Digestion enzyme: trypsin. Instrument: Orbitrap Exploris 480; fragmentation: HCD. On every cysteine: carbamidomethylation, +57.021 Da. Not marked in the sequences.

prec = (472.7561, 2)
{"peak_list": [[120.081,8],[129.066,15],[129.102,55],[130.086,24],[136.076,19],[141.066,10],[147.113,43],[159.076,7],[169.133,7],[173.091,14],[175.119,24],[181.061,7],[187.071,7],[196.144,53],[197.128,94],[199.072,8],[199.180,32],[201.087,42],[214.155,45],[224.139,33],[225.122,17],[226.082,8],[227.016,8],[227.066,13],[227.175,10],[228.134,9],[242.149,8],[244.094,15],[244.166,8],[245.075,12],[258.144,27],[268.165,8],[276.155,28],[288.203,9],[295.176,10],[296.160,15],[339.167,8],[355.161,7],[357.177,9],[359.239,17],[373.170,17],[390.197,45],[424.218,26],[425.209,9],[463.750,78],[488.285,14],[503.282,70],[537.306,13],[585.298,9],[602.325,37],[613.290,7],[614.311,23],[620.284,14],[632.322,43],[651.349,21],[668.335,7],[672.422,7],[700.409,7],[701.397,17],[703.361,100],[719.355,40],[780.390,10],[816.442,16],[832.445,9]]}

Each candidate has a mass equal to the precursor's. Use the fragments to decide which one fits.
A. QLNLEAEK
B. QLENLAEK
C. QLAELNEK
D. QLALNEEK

The peptide is QLAELNEK (C). Matched ions (b and y): 5 for A, 5 for B, 8 for C and 6 for D.

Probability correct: 99%
Ion assignments: 147.113 [y1], 276.155 [y2], 390.197 [y3], 503.282 [y4], 632.322 [y5], 703.361 [y6], 816.442 [y7], 242.149 [b2], 129.102 [y1-H2O], 130.086 [y1-NH3], 258.144 [y2-H2O], 373.170 [y3-NH3], 614.311 [y5-H2O], 224.139 [b2-H2O], 225.122 [b2-NH3], 295.176 [b3-H2O], 296.160 [b3-NH3], 424.218 [b4-H2O], 537.306 [b5-H2O], 651.349 [b6-H2O], 780.390 [b7-H2O], 214.155 [a2], 463.750 [p-H2O²⁺], 173.091 [internal-AE-CO], 201.087 [internal-AE], 226.082 [internal-NE-H2O], 228.134 [internal-LN], 244.094 [internal-NE], 339.167 [internal-ELN-H2O], 357.177 [internal-ELN]